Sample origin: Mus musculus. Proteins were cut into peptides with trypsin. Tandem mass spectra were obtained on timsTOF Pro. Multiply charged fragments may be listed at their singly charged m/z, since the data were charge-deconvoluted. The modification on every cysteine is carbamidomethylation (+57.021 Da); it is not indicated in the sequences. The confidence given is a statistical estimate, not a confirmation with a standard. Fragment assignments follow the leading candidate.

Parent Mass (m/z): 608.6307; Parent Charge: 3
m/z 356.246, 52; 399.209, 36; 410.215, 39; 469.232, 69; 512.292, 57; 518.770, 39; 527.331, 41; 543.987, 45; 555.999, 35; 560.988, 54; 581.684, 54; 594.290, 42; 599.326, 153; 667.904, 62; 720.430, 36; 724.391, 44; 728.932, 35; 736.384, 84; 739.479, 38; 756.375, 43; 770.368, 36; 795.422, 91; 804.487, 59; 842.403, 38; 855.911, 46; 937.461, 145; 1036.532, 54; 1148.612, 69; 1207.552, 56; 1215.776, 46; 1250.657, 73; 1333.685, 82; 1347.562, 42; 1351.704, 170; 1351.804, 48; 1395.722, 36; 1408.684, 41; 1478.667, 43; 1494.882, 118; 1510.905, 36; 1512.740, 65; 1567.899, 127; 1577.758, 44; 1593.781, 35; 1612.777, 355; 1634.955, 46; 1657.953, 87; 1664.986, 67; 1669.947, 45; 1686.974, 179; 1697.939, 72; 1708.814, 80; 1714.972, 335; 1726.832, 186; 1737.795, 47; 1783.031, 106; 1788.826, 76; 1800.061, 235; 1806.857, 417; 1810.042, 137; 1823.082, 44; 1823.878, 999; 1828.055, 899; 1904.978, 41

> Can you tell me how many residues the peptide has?
16 residues long.

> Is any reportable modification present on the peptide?
No, nothing to report.

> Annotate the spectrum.
y3 = 399.21 | y4 = 512.29 | y5 = 599.33 | y6 = 736.38 | y8 = 937.46 | y8^2 = 469.23 | y9 = 1036.53 | y9^2 = 518.77 | y11 = 1250.66 | y12 = 1351.70 | y13^2 = 756.38 | y14 = 1612.78 | y15 = 1726.83 | y12-H2O = 1333.69 | y15-H2O = 1708.81 | b11-H2O = 1207.55 | prec = 1823.88

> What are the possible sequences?
* PNTCTTLVSNHSLSHR (near certain)

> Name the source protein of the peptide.
Cell division cycle protein 27 homolog (Cdc27, A2A6Q5), residues 181 to 196.

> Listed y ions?
y3, y4, y5, y6, y8, y9, y11, y12, y13, y14 and y15.

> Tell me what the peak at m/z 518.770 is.
Peak m/z 518.770 -> y9^2: the last 9 residues (VSNHSLSHR), charge 2+.

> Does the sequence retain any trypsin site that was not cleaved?
It has none.